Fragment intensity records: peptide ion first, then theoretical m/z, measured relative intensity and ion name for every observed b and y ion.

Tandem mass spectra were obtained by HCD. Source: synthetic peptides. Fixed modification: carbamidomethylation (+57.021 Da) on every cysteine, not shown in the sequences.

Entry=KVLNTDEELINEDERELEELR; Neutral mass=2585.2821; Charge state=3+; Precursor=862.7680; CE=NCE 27
[175.119,14%] <y1>
[228.171,18%] <b2>
[288.203,36%] <y2>
[341.255,14%] <b3>
[417.246,9%] <y3>
[472.762,5%] <y7^2>
[537.283,45%] <y8^2>
[594.796,5%] <y9^2>
[671.372,9%] <b6>
[716.339,14%] <y11^2>
[772.881,9%] <y12^2>
[829.423,18%] <y13^2>
[893.945,14%] <y14^2>
[958.466,32%] <y15^2>
[1015.979,32%] <y16^2>
[1042.542,5%] <b9>
[1066.503,41%] <y17^2>
[1073.559,5%] <y8>
[1123.525,64%] <y18^2>
[1150.050,14%] <b19^2>
[1180.067,100%] <y19^2>
[1229.601,32%] <y20^2>

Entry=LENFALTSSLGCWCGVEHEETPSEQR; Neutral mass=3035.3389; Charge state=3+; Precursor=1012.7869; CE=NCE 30
[175.119,18%] <y1>
[243.134,46%] <b2>
[303.178,46%] <y2>
[357.177,61%] <b3>
[504.245,11%] <b4>
[575.282,29%] <b5>
[616.305,100%] <y5>
[688.366,11%] <b6>
[717.353,46%] <y6>
[846.395,50%] <y7>
[975.438,57%] <y8>
[980.899,64%] <y16^2>
[1037.441,14%] <y17^2>
[1080.957,32%] <y18^2>
[1112.497,46%] <y9>
[1124.473,54%] <y19^2>
[1174.997,61%] <y20^2>
[1231.539,14%] <y21^2>
[1241.539,46%] <y10>
[1267.058,14%] <y22^2>
[1340.608,11%] <y11>
[1397.629,32%] <y12>

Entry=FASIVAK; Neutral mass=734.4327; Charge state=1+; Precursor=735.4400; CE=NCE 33
[147.113,21%] <y1>
[218.150,42%] <y2>
[219.113,42%] <b2>
[306.145,100%] <b3>
[317.218,70%] <y3>
[419.229,35%] <b4>
[430.302,13%] <y4>
[517.334,20%] <y5>
[518.297,14%] <b5>
[588.372,6%] <y6>
[589.334,4%] <b6>

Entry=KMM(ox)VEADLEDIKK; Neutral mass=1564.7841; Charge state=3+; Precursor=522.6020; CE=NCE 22
[147.113,32%] <y1>
[275.208,7%] <y2>
[316.684,10%] <y5^2>
[318.148,8%] <b5^2>
[353.667,8%] <b6^2>
[373.226,100%] <y6^2>
[388.292,14%] <y3>
[407.178,5%] <b3>
[411.180,18%] <b7^2>
[430.740,38%] <y7^2>
[466.258,43%] <y8^2>
[467.722,7%] <b8^2>
[503.319,34%] <y4>
[506.247,18%] <b4>
[530.780,5%] <y9^2>
[589.757,5%] <b10^2>
[632.361,68%] <y5>
[635.289,30%] <b5>
[653.832,26%] <y11^2>
[706.326,16%] <b6>
[719.352,57%] <y12^2>
[745.445,17%] <y6>
[821.353,94%] <b7>
[860.472,37%] <y7>
[931.509,19%] <y8>
[934.437,20%] <b8>
[1291.591,9%] <b11>